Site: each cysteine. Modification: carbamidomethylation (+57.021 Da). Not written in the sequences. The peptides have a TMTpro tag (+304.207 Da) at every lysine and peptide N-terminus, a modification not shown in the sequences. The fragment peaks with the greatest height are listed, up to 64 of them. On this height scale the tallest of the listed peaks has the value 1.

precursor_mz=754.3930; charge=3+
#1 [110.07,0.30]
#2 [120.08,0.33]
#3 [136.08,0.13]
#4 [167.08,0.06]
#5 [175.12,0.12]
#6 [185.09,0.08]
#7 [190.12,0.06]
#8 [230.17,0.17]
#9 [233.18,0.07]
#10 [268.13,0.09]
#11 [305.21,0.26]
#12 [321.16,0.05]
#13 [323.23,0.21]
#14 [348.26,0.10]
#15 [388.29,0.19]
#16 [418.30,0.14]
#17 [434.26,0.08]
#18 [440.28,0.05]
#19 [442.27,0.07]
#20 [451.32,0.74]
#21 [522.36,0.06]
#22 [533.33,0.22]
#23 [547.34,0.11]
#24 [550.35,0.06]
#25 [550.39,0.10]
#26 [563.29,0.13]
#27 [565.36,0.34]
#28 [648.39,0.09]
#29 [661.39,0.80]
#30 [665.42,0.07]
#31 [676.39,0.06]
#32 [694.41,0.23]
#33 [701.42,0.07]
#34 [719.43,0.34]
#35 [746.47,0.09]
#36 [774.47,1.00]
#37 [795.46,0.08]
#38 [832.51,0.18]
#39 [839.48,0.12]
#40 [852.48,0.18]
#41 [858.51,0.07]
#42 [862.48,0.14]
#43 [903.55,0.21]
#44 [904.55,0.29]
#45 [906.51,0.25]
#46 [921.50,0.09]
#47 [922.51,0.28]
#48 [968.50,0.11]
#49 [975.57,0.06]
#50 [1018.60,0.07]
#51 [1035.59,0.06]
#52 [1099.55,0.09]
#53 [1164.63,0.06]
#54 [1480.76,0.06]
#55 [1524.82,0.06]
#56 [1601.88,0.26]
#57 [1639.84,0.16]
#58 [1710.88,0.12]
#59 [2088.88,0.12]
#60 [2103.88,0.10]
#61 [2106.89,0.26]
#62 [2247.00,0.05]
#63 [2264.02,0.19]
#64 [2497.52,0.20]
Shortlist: {"IDQLM(ox)IEMDGTENK": "55%", "IDQLMIEM(ox)DGTENK": "45%"}
Neutral mass: 2260.157 Da
Peak identities (best match):
451.32  y1
565.36  y2
694.41  y3
795.46  y4
852.48  y5
418.30  b1
533.33  b2
661.39  b3
774.47  b4
921.50  b5
676.39  y3-H2O
746.47  a4
305.21  whole tag

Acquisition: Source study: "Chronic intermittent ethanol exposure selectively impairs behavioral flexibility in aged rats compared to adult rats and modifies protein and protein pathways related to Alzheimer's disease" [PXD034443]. This sample is of Rattus norvegicus origin. Recorded for this sample: material: hippocampus; time: young adult (8 weeks old at start); tmt mix: ethanol gavage and water gavage rats; fraction: 24. Cleavage enzyme: trypsin. Source instrument: Q Exactive HF.